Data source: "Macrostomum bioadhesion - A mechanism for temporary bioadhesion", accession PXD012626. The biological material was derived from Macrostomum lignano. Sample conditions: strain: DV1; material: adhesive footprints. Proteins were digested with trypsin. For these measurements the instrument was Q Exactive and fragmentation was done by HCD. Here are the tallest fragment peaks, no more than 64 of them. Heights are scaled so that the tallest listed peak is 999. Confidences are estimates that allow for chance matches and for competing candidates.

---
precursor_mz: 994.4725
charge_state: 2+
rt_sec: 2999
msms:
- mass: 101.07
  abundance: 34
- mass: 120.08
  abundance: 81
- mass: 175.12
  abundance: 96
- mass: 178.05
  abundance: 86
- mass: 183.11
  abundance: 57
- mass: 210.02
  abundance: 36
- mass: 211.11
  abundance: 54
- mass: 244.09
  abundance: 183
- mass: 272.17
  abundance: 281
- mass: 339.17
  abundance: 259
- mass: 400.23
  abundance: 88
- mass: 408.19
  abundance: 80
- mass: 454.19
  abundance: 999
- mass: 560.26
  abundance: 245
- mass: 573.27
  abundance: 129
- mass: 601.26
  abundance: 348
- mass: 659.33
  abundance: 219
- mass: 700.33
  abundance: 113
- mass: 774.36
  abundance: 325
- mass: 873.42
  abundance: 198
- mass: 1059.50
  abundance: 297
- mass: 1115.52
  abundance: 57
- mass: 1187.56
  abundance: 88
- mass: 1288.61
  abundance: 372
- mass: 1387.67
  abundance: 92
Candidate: [Gln->pyro-Glu]-QVQDFVTQWVDVC[Carbamidomethyl]QPR
ID confidence: high, 99%
Modified residues: cyclisation to pyroglutamate on the N-terminus and carbamidomethylation on C13 | Molecular formula: C88H130N24O27S | Monoisotopic mass: 1986.9258 Da | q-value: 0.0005
Peaks accounted for: 101.07 is imm(Q), 120.08 is imm(F), 175.12 is y1, 183.11 is a2, 211.11 is b2, 244.09 is internal-QD, 272.17 is y2, 339.17 is b3, 400.23 is y3, 454.19 is b4, 560.26 is y4, 573.27 is a5, 601.26 is b5, 659.33 is y5, 700.33 is b6, 774.36 is y6, 873.42 is y7, 1059.50 is y8, 1115.52 is b9, 1187.56 is y9, 1288.61 is y10, 1387.67 is y11